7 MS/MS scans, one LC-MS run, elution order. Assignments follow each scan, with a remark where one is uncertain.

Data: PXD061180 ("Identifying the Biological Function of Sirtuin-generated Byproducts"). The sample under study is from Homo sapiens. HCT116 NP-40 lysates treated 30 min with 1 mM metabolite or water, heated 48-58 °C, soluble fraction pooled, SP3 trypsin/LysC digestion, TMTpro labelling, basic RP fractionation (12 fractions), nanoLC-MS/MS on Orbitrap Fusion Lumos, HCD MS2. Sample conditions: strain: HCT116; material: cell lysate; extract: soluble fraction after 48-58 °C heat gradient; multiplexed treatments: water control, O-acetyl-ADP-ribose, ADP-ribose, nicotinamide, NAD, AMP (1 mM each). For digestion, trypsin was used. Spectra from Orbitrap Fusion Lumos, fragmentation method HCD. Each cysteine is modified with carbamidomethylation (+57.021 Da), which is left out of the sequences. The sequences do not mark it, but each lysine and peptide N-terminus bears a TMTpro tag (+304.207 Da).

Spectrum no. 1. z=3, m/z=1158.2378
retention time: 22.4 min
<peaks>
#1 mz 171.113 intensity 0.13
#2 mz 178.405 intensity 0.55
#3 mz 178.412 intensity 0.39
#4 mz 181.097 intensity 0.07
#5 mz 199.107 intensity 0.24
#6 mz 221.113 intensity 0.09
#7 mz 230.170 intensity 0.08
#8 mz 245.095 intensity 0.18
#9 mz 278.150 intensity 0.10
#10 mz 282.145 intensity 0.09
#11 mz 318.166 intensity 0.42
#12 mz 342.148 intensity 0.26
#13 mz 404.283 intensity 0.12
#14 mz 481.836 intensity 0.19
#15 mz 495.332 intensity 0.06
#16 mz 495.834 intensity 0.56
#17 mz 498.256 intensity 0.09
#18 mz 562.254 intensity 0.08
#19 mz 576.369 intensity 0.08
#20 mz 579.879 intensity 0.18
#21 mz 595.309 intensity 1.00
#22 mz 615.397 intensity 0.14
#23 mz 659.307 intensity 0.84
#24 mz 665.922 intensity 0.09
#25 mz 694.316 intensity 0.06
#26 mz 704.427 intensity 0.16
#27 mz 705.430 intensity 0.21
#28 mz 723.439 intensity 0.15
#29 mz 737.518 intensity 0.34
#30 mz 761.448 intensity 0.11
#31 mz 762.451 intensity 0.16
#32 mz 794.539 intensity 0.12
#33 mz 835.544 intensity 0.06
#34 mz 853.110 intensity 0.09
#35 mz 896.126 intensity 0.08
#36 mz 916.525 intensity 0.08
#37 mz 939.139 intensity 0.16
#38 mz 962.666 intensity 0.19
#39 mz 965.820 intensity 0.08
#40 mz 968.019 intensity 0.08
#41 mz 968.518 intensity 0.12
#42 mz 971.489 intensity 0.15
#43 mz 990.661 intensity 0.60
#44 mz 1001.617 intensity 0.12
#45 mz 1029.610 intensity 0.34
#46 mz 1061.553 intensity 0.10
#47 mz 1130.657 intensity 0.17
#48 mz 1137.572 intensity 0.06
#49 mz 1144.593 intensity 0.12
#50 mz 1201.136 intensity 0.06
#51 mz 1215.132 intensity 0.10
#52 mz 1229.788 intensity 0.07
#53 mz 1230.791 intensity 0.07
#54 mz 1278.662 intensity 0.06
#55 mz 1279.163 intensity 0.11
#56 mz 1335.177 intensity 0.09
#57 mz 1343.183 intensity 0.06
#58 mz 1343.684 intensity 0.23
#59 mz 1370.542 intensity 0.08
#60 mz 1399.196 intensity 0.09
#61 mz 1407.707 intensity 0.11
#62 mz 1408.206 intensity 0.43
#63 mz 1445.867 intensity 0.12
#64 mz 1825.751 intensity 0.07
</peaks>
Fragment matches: 221.113 [y2] | 318.166 [y3] | 342.148 [PPM(ox) internal] | 495.834 [b4^2] | 498.256 [y5-CH4SO] | 562.254 [y5] | 579.879 [b6^2] | 595.309 [y6-CH4SO] | 615.397 [b7^2] | 659.307 [y6] | 665.922 [b8^2] | 723.439 [b9^2] | 737.518 [b1] | 794.539 [b2] | 962.666 [a4] | 968.518 [b14^2] | 990.661 [b4] | 1229.788 [b7] | 1230.791 [b7 M+1] | 1278.662 [b20^2] | 1279.163 [b20^2 M+1] | 1343.183 [b21^2] | 1399.196 [b22-NH3^2] | 1407.707 [b22^2] | 1445.867 [b9]
Candidates, best first:
* KGPVPAATN(deam)GCTGDANGHLQEEPPM(ox)PTT (95%)
Observed mass: 3471.692 Da; Order not fixed by the main ion series: P3-V4, P5-A6, G10-D14, A15-Q20, P24-M25

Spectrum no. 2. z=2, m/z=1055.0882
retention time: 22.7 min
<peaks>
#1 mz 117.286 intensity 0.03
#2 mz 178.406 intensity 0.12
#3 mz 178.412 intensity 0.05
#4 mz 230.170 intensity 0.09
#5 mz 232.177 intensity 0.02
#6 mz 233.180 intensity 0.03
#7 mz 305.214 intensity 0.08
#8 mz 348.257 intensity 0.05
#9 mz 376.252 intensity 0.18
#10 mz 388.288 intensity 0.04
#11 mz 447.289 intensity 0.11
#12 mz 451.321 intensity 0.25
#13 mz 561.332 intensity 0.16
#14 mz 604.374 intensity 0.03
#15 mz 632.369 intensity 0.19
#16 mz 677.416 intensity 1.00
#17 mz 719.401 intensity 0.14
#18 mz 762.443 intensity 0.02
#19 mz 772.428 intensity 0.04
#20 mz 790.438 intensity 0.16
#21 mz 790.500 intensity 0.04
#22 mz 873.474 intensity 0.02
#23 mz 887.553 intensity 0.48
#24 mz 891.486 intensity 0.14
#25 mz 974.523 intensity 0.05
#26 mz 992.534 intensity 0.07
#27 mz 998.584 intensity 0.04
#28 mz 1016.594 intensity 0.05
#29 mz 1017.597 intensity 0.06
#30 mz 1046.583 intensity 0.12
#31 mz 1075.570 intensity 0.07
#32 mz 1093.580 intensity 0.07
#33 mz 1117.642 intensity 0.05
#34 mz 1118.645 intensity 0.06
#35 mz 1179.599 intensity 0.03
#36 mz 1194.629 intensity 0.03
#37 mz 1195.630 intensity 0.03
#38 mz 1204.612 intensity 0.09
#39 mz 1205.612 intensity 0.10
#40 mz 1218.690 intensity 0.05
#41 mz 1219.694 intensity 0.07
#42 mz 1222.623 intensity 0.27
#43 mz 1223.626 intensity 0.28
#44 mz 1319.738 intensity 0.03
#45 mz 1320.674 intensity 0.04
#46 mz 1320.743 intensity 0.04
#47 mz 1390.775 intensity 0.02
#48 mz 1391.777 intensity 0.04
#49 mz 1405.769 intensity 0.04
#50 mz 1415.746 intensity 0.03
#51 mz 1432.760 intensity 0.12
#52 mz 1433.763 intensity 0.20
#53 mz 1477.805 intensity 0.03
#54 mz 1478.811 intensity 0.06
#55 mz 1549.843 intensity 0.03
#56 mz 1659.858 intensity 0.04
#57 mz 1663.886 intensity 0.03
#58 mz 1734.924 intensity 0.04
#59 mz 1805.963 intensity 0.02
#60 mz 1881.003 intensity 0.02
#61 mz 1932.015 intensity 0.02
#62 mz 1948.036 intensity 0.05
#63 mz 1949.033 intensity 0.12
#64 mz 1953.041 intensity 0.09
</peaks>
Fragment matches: 305.214 [whole tag] | 348.257 [a1] | 376.252 [b1] | 447.289 [b2] | 451.321 [y1] | 561.332 [b3] | 604.374 [a4] | 632.369 [b4] | 677.416 [y3] | 719.401 [b5] | 762.443 [a6] | 772.428 [b6-H2O] | 790.438 [b6] | 790.500 [y4] | 873.474 [b7-H2O] | 887.553 [y5] | 891.486 [b7] | 974.523 [b8-H2O] | 992.534 [b8] | 998.584 [y6-H2O] | 1016.594 [y6] | 1017.597 [y6 M+1] | 1046.583 [prec-NH3^2] | 1075.570 [b9-H2O] | 1093.580 [b9] | 1117.642 [y7] | 1118.645 [y7 M+1] | 1194.629 [a10] | 1195.630 [a10 M+1] | 1204.612 [b10-H2O] | 1205.612 [b10-H2O M+1] | 1218.690 [y8] | 1219.694 [y8 M+1] | 1222.623 [b10] | 1223.626 [b10 M+1] | 1319.738 [y9] | 1320.743 [y9 M+1] | 1390.775 [y10] | 1415.746 [b12-NH3] | 1432.760 [b12] | 1433.763 [b12 M+1] | 1477.805 [y11]
Candidates, best first:
* AANASATTTEPLPEK (99%)
Observed mass: 2108.162 Da; Peptide ends: one end was not made by the enzyme; Order not fixed by the main ion series: P13-E14

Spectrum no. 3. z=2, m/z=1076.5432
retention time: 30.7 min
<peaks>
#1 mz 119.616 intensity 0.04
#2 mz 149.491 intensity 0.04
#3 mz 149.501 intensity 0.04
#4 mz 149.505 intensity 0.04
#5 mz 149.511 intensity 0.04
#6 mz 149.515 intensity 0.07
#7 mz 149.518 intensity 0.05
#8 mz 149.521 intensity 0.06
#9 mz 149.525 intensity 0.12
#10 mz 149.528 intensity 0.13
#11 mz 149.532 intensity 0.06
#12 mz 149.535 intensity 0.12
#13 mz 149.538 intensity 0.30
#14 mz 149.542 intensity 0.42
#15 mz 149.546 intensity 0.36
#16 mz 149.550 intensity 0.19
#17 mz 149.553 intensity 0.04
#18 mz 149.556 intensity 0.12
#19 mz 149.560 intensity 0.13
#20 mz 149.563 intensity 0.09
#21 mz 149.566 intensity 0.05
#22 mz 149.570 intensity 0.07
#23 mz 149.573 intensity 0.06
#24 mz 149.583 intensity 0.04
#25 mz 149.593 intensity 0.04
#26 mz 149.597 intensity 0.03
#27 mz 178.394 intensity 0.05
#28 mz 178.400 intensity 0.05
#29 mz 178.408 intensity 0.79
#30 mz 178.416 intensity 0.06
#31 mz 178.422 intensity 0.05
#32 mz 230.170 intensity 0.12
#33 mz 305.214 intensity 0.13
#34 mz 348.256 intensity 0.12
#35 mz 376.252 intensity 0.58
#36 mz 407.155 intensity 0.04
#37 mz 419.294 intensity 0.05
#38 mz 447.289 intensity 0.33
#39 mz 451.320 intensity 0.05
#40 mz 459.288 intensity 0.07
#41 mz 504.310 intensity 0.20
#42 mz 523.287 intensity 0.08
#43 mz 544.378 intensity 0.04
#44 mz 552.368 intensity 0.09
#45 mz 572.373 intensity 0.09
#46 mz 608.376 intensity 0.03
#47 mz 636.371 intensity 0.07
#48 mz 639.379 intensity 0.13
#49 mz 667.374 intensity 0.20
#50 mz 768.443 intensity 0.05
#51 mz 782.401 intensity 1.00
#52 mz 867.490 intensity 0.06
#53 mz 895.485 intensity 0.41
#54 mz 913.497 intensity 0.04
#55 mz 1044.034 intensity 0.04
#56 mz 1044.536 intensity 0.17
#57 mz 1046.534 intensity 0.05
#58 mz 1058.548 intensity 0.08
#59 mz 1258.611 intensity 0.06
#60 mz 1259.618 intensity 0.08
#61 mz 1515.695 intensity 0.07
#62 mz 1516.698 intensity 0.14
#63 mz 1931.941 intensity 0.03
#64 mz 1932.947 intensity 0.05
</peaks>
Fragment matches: 305.214 [whole tag] | 348.256 [a1] | 376.252 [b1] | 451.320 [y1] | 459.288 [b2-CH4SO] | 523.287 [b2] | 552.368 [y2] | 572.373 [b3-CH4SO] | 608.376 [a3] | 636.371 [b3] | 768.443 [y4] | 1044.034 [prec-CH4SO^2] | 1044.536 [prec-CH4SO^2 M+1] | 1046.534 [y6] | 1258.611 [y8] | 1259.618 [y8 M+1] | 1515.695 [y10] | 1516.698 [y10 M+1]
Candidates, best first:
* AM(ox)LPCPDYDTDTK picked at isotope +1 (65%)
Observed mass: 2151.072 Da (M+1 peak)

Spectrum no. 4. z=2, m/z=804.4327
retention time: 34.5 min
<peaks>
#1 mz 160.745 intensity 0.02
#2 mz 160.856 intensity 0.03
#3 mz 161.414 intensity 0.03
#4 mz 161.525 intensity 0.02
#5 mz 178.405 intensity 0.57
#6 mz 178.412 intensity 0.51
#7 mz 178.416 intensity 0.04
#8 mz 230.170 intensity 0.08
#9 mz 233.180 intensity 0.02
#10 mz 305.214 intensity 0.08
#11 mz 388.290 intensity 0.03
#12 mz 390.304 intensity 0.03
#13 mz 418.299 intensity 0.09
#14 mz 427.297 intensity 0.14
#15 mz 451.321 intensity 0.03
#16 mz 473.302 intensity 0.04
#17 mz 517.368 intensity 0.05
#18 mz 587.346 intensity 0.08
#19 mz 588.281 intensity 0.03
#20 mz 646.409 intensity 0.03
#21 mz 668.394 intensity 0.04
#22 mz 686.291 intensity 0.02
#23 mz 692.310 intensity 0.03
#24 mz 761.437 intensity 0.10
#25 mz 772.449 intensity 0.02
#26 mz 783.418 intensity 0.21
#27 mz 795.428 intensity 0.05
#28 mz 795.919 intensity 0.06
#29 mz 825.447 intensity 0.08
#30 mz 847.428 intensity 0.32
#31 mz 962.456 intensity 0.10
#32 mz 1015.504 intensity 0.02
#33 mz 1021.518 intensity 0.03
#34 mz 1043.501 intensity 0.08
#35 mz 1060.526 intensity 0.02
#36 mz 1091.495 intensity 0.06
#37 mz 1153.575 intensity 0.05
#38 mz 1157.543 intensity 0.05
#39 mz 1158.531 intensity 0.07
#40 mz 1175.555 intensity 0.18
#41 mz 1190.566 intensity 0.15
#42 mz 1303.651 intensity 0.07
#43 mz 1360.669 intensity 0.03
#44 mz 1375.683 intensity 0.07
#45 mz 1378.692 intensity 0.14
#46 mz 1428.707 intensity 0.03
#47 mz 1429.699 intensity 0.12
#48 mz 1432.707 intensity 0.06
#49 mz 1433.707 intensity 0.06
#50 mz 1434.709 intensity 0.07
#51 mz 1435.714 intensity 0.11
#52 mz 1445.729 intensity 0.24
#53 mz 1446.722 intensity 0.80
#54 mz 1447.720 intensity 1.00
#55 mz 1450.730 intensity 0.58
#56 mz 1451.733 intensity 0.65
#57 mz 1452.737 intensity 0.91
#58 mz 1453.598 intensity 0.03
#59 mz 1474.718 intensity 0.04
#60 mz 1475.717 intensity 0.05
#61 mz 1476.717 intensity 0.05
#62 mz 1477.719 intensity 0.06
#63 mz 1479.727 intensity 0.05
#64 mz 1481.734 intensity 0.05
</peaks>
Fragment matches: 305.214 [whole tag] | 390.304 [a1] | 418.299 [b1] | 451.321 [y1] | 517.368 [b2] | 646.409 [b3] | 761.437 [b4] | 795.428 [prec-H2O^2] | 795.919 [prec-NH3^2] | 847.428 [y4] | 962.456 [y5] | 1015.504 [a6] | 1043.501 [b6] | 1091.495 [y6] | 1157.543 [b7] | 1190.566 [y7]
Candidates, best first:
* LVEDMENK with a sodium ion in place of a proton (+21.982 Da) (unlocalised) (40%)
Observed mass: 1606.851 Da

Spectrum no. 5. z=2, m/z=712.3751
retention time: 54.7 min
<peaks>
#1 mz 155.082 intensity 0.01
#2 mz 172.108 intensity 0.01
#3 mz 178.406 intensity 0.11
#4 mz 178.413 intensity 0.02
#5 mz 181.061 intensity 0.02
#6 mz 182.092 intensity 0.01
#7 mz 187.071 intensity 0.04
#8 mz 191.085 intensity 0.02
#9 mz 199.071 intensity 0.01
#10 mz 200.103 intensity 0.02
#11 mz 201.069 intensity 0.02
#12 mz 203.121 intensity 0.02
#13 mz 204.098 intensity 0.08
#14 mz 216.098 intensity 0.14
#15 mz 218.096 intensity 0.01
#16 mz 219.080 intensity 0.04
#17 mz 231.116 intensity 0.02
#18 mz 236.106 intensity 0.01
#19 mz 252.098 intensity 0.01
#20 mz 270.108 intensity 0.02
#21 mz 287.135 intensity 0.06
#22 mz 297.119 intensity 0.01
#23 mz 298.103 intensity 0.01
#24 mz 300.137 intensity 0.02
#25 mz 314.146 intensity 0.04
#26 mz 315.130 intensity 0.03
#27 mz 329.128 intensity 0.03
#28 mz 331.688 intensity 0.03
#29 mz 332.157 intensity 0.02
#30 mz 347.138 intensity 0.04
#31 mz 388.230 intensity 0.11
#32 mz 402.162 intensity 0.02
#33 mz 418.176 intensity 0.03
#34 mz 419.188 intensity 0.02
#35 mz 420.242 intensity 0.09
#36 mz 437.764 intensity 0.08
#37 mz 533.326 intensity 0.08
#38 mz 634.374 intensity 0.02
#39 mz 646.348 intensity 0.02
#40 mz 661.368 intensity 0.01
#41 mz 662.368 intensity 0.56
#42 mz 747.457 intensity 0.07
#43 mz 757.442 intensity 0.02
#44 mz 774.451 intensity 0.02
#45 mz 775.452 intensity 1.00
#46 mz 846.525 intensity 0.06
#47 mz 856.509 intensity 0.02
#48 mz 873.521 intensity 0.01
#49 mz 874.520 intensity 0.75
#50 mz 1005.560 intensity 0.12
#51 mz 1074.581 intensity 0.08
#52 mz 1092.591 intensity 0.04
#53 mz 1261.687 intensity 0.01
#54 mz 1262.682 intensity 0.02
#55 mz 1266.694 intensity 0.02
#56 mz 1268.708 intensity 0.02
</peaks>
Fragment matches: 172.108 [QA-CO internal] | 187.071 [y2-NH3] | 191.085 [MS-CO internal] | 200.103 [QA internal] | 201.069 [MS-H2O internal] | 203.121 [VM-CO internal] | 204.098 [y2] | 216.098 [SQ internal] | 219.080 [MS internal] | 231.116 [VM internal] | 287.135 [SQA internal] | 314.146 [y3-H2O] | 315.130 [y3-NH3] | 329.128 [MSQ-H2O internal] | 332.157 [y3] | 347.138 [MSQ internal] | 402.162 [y4-NH3] | 418.176 [MSQA internal] | 419.188 [y4] | 420.242 [b1] | 533.326 [b2] | 634.374 [a3] | 662.368 [b3] | 747.457 [a4] | 757.442 [b4-H2O] | 775.452 [b4] | 846.525 [a5] | 856.509 [b5-H2O] | 874.520 [b5] | 1005.560 [b6] | 1074.581 [b7-H2O] | 1092.591 [b7]
Candidates, best first:
* DIELVMSQAN (99%)
Observed mass: 1422.736 Da; Peptide ends: one end was not made by the enzyme; Order not fixed by the main ion series: A9-N10

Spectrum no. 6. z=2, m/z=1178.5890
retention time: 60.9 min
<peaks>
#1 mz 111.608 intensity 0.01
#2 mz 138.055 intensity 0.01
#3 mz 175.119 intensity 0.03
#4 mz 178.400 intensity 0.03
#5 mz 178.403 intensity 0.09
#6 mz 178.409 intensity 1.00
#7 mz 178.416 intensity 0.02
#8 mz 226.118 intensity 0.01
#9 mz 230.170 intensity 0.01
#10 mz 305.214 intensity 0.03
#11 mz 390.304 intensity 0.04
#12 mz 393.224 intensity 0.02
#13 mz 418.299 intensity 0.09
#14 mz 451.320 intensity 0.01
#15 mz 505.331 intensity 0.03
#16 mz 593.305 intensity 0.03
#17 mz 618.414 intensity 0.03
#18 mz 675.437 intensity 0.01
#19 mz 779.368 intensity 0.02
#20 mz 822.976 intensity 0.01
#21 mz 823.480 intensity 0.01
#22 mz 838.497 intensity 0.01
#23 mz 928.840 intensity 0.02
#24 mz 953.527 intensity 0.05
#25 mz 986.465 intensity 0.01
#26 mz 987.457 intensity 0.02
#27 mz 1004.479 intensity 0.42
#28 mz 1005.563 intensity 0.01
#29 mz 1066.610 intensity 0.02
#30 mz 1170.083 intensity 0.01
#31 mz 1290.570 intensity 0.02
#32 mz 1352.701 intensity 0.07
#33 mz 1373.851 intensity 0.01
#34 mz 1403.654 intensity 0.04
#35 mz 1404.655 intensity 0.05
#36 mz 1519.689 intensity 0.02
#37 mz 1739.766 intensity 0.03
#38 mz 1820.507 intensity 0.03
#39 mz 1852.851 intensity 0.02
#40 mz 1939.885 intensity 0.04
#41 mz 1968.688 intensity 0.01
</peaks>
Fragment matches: 175.119 [y1] | 305.214 [whole tag] | 390.304 [a1] | 393.224 [y3] | 418.299 [b1] | 505.331 [b2] | 593.305 [y5] | 618.414 [b3] | 675.437 [b4] | 779.368 [y7] | 838.497 [b5] | 953.527 [b6] | 986.465 [y9-H2O] | 987.457 [y9-NH3] | 1004.479 [y9] | 1066.610 [b7] | 1170.083 [prec-NH3^2] | 1290.570 [y12] | 1352.701 [b10] | 1403.654 [y13] | 1404.655 [y13 M+1]
Candidates, best first:
* ISLGYDIGNDPQGEAEFAR (99%)
Observed mass: 2355.163 Da; Peptide ends: one end was not made by the enzyme; Order not fixed by the main ion series: G8-D10, P11-Q12, G13-E14, A15-E16, F17-A18

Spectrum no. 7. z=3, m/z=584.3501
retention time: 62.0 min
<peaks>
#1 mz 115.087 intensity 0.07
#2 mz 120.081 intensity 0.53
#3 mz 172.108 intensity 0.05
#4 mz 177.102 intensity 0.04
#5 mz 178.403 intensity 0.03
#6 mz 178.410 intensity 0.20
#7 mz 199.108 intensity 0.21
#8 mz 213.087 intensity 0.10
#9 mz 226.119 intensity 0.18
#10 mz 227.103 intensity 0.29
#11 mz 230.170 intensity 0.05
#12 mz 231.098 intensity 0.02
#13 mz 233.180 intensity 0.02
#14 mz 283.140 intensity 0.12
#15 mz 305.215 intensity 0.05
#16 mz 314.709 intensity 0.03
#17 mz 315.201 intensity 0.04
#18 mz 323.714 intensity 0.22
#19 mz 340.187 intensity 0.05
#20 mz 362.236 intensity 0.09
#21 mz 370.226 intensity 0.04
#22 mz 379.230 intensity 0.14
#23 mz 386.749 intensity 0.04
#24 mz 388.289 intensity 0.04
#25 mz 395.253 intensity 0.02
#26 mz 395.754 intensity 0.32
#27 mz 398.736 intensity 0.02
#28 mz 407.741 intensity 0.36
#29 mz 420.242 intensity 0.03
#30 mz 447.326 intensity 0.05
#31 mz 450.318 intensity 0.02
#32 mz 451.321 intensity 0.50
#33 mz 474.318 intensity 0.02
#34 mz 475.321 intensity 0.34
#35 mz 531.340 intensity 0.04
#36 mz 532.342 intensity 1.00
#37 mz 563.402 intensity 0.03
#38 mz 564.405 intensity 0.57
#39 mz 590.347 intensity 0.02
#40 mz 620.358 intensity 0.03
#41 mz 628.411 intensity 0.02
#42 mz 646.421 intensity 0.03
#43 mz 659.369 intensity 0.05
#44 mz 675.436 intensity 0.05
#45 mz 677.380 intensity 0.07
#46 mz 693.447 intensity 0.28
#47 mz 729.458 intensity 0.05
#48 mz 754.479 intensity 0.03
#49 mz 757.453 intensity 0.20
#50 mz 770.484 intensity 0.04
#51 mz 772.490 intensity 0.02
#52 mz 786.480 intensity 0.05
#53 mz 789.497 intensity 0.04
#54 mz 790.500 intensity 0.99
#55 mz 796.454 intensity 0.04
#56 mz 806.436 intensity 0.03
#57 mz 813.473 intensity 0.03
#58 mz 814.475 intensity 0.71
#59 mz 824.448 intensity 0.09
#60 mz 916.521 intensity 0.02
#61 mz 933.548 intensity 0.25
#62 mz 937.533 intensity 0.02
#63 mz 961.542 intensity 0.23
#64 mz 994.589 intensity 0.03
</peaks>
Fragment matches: 120.081 [immonium F] | 199.108 [PE-CO internal] | 226.119 [PQ internal] | 227.103 [PE internal] | 283.140 [GPQ internal] | 305.215 [whole tag] | 340.187 [PEL internal] | 362.236 [b1] | 386.749 [y4-H2O^2] | 395.754 [y4^2] | 447.326 [a2] | 451.321 [y1] | 475.321 [b2] | 532.342 [b3] | 564.405 [y2] | 675.436 [y3-H2O] | 693.447 [y3] | 729.458 [a5] | 757.453 [b5] | 772.490 [y4-H2O] | 786.480 [a6] | 790.500 [y4] | 814.475 [b6] | 933.548 [a7] | 961.542 [b7] | 994.589 [y6]
Candidates, best first:
* GLGPQGFPELK (99%)
Observed mass: 1750.028 Da; Peptide ends: one end was not made by the enzyme; Order not fixed by the main ion series: P4-Q5